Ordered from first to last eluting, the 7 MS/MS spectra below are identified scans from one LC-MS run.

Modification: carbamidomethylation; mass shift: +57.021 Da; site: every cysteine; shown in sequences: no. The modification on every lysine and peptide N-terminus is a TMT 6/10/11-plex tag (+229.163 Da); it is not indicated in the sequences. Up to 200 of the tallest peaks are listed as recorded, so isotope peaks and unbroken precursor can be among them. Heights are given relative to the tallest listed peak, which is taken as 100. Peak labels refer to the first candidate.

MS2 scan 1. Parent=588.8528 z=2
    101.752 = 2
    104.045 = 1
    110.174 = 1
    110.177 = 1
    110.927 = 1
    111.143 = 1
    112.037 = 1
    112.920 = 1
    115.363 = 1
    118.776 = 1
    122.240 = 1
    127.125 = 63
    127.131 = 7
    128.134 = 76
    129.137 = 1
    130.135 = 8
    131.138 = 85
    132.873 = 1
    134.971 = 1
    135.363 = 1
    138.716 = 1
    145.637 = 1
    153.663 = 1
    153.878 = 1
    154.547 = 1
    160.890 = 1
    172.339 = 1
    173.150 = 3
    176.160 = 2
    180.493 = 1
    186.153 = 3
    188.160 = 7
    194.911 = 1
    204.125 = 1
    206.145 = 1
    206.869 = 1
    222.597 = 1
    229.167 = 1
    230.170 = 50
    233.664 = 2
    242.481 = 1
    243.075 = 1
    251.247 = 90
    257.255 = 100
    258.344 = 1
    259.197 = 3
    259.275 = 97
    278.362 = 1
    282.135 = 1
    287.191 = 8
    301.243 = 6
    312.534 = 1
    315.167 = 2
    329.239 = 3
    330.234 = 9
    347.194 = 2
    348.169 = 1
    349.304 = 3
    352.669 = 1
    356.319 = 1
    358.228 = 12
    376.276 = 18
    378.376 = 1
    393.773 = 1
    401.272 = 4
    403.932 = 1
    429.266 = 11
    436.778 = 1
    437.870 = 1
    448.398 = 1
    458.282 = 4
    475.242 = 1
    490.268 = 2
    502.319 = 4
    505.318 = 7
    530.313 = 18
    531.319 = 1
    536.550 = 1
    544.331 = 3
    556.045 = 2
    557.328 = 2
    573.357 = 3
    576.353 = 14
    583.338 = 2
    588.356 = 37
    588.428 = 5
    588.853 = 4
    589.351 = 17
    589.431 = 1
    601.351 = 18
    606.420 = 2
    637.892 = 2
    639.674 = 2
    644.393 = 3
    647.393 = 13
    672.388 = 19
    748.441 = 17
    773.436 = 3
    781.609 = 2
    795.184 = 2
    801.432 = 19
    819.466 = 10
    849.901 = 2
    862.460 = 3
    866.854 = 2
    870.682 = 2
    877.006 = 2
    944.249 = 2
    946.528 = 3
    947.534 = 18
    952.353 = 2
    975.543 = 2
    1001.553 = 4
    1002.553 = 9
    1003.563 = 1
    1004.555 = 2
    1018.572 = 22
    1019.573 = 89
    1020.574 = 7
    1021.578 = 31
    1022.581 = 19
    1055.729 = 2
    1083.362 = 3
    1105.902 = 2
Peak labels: 376.276 y1; 505.318 y2; 576.353 y3; 647.393 y4; 748.441 y5; 287.191 b1; 358.228 b2; 429.266 b3; 530.313 b4; 601.351 b5; 672.388 b6; 801.432 b7; 583.338 b5-H2O; 259.197 a1; 330.234 a2; 401.272 a3; 502.319 a4; 573.357 a5; 644.393 a6; 773.436 a7; 588.853 precursor²⁺; 315.167 internal AATA; 230.170 whole tag; 127.125 reporter ion; 127.131 reporter ion; 128.134 reporter ion; 129.137 reporter ion; 130.135 reporter ion; 131.138 reporter ion; 531.319 b4+i
Call: GAATAAEK [99%]

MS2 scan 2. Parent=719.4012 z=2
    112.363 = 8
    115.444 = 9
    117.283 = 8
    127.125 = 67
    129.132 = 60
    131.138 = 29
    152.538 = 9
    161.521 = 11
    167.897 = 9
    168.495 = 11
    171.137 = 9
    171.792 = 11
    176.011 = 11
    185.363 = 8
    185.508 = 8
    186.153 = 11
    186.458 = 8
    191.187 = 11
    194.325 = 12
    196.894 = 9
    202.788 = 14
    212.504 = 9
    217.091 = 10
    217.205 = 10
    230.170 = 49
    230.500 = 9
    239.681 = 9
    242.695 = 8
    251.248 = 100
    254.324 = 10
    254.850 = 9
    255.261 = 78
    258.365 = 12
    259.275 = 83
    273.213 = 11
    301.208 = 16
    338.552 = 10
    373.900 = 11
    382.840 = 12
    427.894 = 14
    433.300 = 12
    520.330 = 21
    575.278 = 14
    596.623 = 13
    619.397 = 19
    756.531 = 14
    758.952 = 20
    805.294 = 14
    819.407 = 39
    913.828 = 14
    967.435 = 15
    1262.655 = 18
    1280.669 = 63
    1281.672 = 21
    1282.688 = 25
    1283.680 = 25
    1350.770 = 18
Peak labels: 433.300 y2; 520.330 y3; 619.397 y4; 301.208 b1; 819.407 b7; 273.213 a1; 230.170 whole tag; 127.125 reporter ion; 129.132 reporter ion; 131.138 reporter ion
Call: AGTGSTDVSGK [90%]

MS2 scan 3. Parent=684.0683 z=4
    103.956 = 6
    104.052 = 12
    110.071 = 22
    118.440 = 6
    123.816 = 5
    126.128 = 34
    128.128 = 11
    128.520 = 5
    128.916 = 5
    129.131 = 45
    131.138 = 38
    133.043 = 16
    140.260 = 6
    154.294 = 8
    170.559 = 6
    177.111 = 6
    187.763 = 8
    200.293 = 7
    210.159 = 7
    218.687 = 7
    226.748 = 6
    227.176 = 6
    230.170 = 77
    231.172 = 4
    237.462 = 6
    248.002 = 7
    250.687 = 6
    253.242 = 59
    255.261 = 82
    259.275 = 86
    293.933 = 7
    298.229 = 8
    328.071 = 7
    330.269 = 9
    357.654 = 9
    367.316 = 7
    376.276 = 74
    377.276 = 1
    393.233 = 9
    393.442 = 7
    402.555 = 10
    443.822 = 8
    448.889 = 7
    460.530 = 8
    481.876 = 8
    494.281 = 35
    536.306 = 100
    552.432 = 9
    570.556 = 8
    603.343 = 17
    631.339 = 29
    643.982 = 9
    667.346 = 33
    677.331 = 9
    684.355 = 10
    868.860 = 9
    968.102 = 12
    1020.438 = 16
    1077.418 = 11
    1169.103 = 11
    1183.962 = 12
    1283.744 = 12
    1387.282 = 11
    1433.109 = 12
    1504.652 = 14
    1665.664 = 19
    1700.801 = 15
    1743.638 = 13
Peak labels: 376.276 y1; 536.306 y2; 667.346 y3; 393.233 b1; 494.281 b2; 631.339 b3; 1020.438 b6; 603.343 a3; 104.052 immonium M; 110.071 immonium H; 133.043 immonium C(cam); 230.170 whole tag; 126.128 reporter ion; 128.128 reporter ion; 129.131 reporter ion; 131.138 reporter ion; 231.172 whole tag+i; 377.276 y1+i
Call: YTHCNDKSDEDENMCK [90%]

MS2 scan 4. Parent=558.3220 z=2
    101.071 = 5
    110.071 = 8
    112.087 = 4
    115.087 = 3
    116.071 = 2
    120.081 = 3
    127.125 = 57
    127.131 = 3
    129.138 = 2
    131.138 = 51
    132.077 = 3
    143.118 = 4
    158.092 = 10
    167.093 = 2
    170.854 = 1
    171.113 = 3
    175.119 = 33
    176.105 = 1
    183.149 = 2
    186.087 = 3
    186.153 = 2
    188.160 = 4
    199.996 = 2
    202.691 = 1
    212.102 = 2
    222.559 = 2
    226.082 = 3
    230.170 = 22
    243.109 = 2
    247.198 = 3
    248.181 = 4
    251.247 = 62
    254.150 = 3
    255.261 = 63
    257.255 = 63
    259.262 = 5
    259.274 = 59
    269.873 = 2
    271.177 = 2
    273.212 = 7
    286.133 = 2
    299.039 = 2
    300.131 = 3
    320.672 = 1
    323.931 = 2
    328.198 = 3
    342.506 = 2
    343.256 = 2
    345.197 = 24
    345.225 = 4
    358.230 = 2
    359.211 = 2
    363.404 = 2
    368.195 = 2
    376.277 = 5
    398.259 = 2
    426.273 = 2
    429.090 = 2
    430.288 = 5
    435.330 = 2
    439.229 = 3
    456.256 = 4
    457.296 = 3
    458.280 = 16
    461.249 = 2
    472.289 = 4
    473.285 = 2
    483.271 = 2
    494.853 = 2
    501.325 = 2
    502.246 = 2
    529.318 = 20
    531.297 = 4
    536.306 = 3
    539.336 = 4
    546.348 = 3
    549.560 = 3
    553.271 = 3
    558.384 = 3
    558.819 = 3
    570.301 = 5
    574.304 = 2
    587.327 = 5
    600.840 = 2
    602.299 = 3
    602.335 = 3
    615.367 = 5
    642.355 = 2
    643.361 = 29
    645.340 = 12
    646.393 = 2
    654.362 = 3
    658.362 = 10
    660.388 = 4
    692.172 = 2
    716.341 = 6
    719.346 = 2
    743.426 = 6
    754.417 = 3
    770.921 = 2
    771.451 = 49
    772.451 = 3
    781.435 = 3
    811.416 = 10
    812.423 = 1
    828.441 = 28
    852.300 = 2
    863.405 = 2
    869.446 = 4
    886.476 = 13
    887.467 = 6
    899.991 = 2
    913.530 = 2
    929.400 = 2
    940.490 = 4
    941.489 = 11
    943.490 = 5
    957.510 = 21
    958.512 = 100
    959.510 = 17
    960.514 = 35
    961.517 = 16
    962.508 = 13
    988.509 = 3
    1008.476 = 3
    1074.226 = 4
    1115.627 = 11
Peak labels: 175.119 y1; 345.225 y3; 473.285 y4; 587.327 y5; 658.362 y6; 771.451 y7; 345.197 b1; 458.280 b2; 529.318 b3; 643.361 b4; 828.441 b6; 158.092 y1-NH3; 271.177 y2-NH3; 328.198 y3-NH3; 456.256 y4-NH3; 570.301 y5-NH3; 754.417 y7-NH3; 811.416 b6-NH3; 430.288 a2; 501.325 a3; 615.367 a4; 300.131 internal NQG; 101.071 immonium Q; 112.087 immonium R-NH3; 230.170 whole tag; 127.125 reporter ion; 127.131 reporter ion; 129.138 reporter ion; 131.138 reporter ion; 772.451 y7+i; 812.423 b6-NH3+i
Call: DLANQGIR [99%]

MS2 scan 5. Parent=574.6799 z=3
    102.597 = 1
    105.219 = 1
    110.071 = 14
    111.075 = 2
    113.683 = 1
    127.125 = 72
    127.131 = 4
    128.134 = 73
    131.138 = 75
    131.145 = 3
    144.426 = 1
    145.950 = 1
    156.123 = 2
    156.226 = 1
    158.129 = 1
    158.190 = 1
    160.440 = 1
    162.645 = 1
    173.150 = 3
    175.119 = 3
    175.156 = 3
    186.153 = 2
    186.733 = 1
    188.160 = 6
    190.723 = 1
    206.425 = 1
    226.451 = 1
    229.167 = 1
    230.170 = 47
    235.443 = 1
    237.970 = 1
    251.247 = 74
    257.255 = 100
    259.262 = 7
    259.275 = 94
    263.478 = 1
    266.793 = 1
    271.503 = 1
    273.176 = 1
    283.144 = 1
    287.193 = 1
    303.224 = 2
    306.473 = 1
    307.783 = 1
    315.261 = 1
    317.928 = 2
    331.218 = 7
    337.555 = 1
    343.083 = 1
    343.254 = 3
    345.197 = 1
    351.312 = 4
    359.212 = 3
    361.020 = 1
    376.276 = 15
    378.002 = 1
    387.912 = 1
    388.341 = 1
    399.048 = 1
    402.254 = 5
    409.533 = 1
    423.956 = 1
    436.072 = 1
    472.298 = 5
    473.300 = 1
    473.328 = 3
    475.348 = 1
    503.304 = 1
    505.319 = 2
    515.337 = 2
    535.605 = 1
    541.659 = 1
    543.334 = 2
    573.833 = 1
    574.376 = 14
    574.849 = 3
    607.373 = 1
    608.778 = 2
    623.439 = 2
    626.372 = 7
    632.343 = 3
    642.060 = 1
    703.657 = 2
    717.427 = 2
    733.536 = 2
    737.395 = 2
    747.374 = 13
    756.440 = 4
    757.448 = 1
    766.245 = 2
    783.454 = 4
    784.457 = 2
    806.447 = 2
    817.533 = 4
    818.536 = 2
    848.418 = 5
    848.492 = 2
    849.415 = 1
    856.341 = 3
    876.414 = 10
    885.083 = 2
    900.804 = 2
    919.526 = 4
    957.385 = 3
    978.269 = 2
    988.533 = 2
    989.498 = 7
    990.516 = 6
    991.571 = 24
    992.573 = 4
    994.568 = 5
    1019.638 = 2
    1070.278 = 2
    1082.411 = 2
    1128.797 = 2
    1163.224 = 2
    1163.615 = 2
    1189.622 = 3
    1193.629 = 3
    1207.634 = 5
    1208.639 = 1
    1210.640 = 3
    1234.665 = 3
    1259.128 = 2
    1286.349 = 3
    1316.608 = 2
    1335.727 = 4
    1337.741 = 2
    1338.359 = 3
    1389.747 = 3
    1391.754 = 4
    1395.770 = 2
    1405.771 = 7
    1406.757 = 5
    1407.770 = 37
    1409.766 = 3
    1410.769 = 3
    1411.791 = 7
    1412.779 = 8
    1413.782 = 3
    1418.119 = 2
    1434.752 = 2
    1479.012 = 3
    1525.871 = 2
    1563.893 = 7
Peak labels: 376.276 y1; 733.536 y2; 331.218 b1; 402.254 b2; 503.304 b3; 632.343 b4; 747.374 b5; 876.414 b6; 989.498 b7; 303.224 a1; 848.418 a6; 230.170 whole tag; 127.125 reporter ion; 127.131 reporter ion; 128.134 reporter ion; 131.138 reporter ion; 131.145 reporter ion; 849.415 a6+i
Call: TATEDEIKK [90%]

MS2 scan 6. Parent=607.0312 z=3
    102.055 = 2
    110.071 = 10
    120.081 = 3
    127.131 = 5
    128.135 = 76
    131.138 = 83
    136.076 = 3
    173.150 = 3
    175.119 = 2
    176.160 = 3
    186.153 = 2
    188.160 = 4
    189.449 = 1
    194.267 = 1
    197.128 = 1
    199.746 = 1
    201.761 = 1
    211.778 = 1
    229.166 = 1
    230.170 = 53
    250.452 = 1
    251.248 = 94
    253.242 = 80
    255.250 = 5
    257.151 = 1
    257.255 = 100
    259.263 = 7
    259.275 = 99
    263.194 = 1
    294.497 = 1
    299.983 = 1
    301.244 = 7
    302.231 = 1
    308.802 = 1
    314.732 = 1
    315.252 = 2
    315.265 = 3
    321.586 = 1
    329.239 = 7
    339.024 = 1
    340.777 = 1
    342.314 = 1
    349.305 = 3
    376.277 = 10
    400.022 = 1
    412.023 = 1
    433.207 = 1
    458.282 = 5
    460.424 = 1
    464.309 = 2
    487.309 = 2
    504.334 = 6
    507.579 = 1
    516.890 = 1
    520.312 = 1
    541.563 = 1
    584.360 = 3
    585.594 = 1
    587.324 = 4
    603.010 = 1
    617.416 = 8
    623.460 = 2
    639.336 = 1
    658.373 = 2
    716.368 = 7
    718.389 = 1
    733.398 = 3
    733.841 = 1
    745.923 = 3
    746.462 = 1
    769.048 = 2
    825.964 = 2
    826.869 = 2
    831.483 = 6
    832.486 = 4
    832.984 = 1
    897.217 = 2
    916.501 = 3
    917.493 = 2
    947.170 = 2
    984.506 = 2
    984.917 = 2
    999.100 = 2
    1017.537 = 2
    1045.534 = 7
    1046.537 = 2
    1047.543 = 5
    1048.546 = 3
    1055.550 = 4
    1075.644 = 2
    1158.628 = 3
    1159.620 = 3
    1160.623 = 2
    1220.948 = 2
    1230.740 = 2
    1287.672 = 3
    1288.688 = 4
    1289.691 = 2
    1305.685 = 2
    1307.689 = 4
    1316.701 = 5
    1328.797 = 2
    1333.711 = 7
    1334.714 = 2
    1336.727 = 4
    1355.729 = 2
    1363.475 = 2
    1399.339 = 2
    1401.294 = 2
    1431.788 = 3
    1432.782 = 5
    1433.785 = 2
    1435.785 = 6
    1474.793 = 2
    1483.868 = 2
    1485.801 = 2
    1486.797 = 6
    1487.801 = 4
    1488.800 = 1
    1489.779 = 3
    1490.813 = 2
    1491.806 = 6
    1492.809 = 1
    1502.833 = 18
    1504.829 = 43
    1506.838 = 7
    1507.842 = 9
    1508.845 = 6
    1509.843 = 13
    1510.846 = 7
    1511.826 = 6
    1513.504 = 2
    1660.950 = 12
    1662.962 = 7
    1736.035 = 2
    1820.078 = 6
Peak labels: 376.277 y1; 504.334 y2; 617.416 y3; 746.462 y4; 745.923 y8²⁺; 329.239 b1; 458.282 b2; 587.324 b3; 716.368 b4; 658.373 b7²⁺; 487.309 y2-NH3; 301.244 a1; 102.055 immonium E; 230.170 whole tag; 127.131 reporter ion; 128.135 reporter ion; 131.138 reporter ion
Call: VEEEKELQK [90%]

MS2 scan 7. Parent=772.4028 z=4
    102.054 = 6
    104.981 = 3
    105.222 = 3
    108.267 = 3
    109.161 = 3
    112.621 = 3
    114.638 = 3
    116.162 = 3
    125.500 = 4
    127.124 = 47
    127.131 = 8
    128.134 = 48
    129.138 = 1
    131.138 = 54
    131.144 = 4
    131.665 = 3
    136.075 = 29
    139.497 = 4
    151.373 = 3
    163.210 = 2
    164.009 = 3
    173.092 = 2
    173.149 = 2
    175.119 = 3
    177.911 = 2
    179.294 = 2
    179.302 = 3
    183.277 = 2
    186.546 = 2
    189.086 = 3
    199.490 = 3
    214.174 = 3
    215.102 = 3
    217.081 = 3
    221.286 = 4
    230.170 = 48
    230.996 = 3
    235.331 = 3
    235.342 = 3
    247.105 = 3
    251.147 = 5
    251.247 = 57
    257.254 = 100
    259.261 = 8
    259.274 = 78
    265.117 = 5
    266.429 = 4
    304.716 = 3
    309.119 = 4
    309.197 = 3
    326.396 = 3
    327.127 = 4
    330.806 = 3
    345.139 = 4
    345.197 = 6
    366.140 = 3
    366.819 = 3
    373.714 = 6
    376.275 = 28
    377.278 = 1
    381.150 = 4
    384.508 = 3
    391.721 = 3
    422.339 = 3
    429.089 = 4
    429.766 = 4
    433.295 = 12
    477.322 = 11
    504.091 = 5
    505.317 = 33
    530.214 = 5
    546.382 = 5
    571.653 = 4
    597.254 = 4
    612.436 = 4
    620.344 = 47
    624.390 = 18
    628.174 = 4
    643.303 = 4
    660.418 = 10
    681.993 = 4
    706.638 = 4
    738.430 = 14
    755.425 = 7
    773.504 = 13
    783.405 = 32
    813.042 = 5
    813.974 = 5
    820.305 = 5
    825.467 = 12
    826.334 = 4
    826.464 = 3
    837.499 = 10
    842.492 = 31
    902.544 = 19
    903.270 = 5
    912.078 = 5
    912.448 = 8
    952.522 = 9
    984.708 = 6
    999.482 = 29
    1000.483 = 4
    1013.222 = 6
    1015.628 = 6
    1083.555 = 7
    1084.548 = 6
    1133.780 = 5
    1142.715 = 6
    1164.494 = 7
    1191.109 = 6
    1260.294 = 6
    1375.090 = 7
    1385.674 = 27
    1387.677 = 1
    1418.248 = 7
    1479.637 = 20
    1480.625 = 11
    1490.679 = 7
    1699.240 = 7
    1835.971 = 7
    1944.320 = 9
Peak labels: 376.275 y1; 505.317 y2; 620.344 y3; 783.405 y4; 912.448 y5; 999.482 y6; 1490.679 y11; 612.436 b3; 842.492 b5; 825.467 b5-NH3; 327.127 internal DPN; 755.425 internal PNKAD; 826.464 internal PNKADA; 102.054 immonium E; 136.075 immonium Y; 230.170 whole tag; 127.124 reporter ion; 127.131 reporter ion; 128.134 reporter ion; 129.138 reporter ion; 131.138 reporter ion; 131.144 reporter ion; 377.278 y1+i; 1000.483 y6+i
Call: LIRDDPNKADAAGEYSEYDEK [90%]
Likely interfering peptide: DMREQCDTVDVNFTK/3 at m/z 772.72, with 477.322 y2; 624.390 y3; 738.430 y4; 837.499 y5; 952.522 y6; 1164.494 b7; 1479.637 b10

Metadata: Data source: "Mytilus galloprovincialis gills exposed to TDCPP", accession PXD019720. This sample is of Mytilus galloprovincialis origin. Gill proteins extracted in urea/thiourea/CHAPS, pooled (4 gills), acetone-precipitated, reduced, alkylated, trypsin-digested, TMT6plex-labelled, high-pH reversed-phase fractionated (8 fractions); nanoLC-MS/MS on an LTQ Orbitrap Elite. Sample details: run type: fraction series; material: gills; mixed conditions: control, solvent control (acetone) and TDCPP 10 µg/L at 7 and 28 days; extract: high pH reversed-phase peptide fraction; fraction: fraction 3. Protease: trypsin. The spectra were recorded on LTQ Orbitrap Elite.